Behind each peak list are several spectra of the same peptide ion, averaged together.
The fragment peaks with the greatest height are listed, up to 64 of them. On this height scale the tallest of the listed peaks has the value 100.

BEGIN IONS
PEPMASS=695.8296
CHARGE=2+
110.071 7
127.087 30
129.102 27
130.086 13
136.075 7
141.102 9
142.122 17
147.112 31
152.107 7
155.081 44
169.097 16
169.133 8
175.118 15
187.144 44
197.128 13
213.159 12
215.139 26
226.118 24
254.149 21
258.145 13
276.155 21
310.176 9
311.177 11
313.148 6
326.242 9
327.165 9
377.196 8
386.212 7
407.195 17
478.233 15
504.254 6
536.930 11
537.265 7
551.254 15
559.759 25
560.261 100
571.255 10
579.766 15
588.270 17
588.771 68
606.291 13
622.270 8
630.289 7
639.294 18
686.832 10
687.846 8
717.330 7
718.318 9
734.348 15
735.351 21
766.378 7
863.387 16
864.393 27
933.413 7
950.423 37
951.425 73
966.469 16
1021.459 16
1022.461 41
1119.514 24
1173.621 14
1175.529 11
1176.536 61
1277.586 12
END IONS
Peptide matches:
1) LTGPASEQ(deam)QAMEK (likely, 70%)
2) LTGPASEQQ(deam)AMEK (long shot, 30%)
Species: Escherichia coli
Labelled peaks under the best match: int. GP-28 = 127.087, y1-18 = 129.102, y1-17 = 130.086, int. PA-28 = 141.102, y1 = 147.112, int. GP = 155.081, int. PA = 169.097, a2 = 187.144, b2-18 = 197.128, b2 = 215.139, int. GPA = 226.118, b3-18 = 254.149, y2-18 = 258.145, y2 = 276.155, int. TGPA = 327.165, y3 = 407.195, y4 = 478.233, y10-18^2 = 551.254, y10^2 = 560.261, y11-18^2 = 579.766, y11^2 = 588.771, y5 = 606.291, y12-18^2 = 630.289, y12^2 = 639.294, precursor-18^2 = 686.832, y6-18 = 717.330, y6-17 = 718.318, y6 = 735.351, y7 = 864.393, y8-18 = 933.413, y8 = 951.425, b10-18 = 966.469, y9 = 1022.461, y10 = 1119.514, y11 = 1176.536, y12 = 1277.586

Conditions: Sample source (organism): Escherichia coli. How were the ions fragmented? By HCD.